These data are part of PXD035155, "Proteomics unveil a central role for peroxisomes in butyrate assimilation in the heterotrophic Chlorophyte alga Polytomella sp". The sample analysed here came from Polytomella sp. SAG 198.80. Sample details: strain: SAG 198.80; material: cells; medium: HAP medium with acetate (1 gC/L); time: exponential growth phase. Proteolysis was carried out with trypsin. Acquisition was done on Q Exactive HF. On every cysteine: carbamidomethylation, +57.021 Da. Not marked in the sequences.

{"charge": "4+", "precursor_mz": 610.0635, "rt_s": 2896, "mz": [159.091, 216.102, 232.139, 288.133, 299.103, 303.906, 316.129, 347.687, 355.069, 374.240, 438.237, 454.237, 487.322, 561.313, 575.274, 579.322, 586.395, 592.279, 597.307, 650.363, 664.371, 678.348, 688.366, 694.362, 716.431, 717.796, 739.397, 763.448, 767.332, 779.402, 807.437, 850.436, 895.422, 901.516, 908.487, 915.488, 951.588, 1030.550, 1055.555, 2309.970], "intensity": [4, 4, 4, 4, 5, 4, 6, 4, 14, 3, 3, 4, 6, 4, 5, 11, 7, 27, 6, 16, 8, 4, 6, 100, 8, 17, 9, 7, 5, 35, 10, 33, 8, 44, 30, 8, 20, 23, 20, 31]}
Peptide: HNLTLAEALCGTTFTIPHLDGR
Certainty: 0.90
Other candidates: -
Modified residues: only the fixed ones | Formula: C106H169N31O33S
Assignments: y6 694.36, b7 779.40, b8 850.44, y8 908.49, y9 1055.56, b6 650.36, b5 579.32, y7 807.44, y5 597.31, y6^2+ 347.69, b5-H2O 561.31, y2 232.14